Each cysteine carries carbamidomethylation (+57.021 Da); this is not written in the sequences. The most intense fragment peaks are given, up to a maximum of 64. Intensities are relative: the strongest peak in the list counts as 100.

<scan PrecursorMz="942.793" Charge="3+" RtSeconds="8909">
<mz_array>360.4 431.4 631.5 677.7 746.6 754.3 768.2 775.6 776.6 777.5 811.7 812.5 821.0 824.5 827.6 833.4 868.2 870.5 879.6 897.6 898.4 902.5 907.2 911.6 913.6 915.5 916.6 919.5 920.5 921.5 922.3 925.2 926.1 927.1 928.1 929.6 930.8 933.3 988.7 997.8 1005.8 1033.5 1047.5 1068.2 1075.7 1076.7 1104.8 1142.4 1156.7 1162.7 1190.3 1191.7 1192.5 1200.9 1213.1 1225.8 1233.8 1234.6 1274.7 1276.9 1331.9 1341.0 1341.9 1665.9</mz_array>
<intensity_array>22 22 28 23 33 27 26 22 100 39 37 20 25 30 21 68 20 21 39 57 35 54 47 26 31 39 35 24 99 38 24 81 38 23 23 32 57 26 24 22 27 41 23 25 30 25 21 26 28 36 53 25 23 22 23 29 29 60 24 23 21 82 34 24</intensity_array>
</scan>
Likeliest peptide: IVDVSYGGENGFNQAIELSSDSLANVK
Match probability: 90%
Modified residues: none
Stretches of unproven order: I1-V4, S5-Y6, G7-A15, L18-S19, N25-V26
Peaks accounted for: 360.4 is y3, 431.4 is y4, 631.5 is y6, 746.6 is y7, 776.6 is b15 2+, 833.4 is y8, 902.5 is b9-H2O or y9-H2O, 920.5 is y9 or b9, 988.7 is b19-H2O 2+, 997.8 is b19 2+, 1033.5 is y10, 1075.7 is y21 2+, 1142.4 is b22 2+, 1162.7 is y11, 1191.7 is y23-H2O 2+, 1200.9 is y23 2+, 1331.9 is b26-H2O 2+, 1341.0 is b26 2+

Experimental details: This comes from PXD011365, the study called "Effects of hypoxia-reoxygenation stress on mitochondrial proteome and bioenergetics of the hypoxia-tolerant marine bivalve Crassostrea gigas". Sampled organism(s): Magallana gigas. Sample conditions: material: gill mitochondria; extract: phosphoprotein-enriched mitochondrial proteins. Cleavage enzyme: trypsin. Peptide fragmentation: CID. Low-resolution MS/MS; allow 0.5 m/z on fragment masses.